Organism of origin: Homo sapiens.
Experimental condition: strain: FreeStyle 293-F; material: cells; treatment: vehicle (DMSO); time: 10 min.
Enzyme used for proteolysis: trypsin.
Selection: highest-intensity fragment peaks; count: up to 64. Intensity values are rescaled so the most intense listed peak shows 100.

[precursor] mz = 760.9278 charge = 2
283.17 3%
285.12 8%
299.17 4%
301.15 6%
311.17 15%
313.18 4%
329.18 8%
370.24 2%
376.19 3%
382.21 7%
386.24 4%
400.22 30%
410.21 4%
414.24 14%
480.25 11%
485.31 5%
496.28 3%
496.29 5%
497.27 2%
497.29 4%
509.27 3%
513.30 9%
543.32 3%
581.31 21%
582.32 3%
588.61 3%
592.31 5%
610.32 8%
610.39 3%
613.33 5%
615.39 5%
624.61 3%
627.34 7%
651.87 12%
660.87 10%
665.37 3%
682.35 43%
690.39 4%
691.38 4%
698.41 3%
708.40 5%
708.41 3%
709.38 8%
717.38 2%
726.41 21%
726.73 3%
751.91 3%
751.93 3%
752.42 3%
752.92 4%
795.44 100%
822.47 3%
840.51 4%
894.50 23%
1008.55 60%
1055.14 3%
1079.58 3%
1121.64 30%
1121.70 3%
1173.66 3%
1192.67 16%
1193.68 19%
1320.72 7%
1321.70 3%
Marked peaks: 480.25 y4 | 581.31 y5 +T | 682.35 y6 +T | 795.44 y7 +L | 894.50 y8 +V | 1008.55 y9 +N | 1121.64 y10 +L | 1192.67 y11 +A | 1320.72 y12 +Q | 660.87 y12^2+ | 329.18 b3 +VTQ | 400.22 b4 +A | 513.30 b5 +L | 627.34 b6 +N | 726.41 b7 +V | 651.87 y12-H2O^2+ | 311.17 b3-H2O | 382.21 b4-H2O | 496.28 b5-NH3 | 610.32 b6-NH3 | 708.41 b7-H2O | 709.38 b7-NH3 | 822.47 b8-NH3 | 485.31 a5 | 751.93 precursor-H2O^2+ | 752.42 precursor-NH3^2+ | 301.15 TQA internal | 414.24 TQAL internal | 752.92 precursor-NH3^2+ isotope | 1193.68 y11 isotope
Best candidate: VTQALNVLTTTFGR [0.99]
PTMs: none; Calculated monoisotopic mass: 1519.8358 Da; Precursor error: +3.4 ppm; Bonds covered: 9 of 13; Protein: Integrator complex assembly factor BRAT1 (BRAT1, Q6PJG6); Protein's organism: Homo sapiens; Residues whose order the peaks leave open: V1-T2, T11-R14